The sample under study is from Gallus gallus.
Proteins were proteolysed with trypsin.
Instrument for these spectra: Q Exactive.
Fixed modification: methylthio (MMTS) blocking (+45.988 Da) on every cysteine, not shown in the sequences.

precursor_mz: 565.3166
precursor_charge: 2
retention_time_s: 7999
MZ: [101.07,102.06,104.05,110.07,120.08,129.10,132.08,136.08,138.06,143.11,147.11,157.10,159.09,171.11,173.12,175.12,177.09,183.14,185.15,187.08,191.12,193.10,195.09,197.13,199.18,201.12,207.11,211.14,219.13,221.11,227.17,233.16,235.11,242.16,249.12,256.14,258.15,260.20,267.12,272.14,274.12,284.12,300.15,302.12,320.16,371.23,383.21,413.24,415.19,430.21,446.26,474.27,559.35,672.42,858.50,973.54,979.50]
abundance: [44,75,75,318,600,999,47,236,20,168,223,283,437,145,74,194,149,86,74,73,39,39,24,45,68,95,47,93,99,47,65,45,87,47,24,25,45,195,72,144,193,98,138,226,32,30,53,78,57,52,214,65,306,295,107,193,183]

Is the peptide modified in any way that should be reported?
No, there is none to report.

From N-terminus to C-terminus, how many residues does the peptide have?
10 residues in total.

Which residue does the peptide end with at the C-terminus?
That is lysine (K).

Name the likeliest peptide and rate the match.
1) GVDWILGEIK (confident, 99%)

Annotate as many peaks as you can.
E immonium: 102.06
a2: 129.10
y1: 147.11
W immonium: 159.09
y2: 260.20
y3-H2O: 371.23
int ILGE: 413.24
y4: 446.26
y5: 559.35
y6: 672.42
y7: 858.50
y8: 973.54

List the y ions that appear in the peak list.
y1, y2, y4, y5, y6, y7 and y8.

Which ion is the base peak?
Assignment for m/z 129.10: a2, i.e. the first 2 residues (GV), charge 1+, minus CO.

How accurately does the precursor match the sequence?
Theory gives m/z 565.3162; the error is then +0.7 ppm.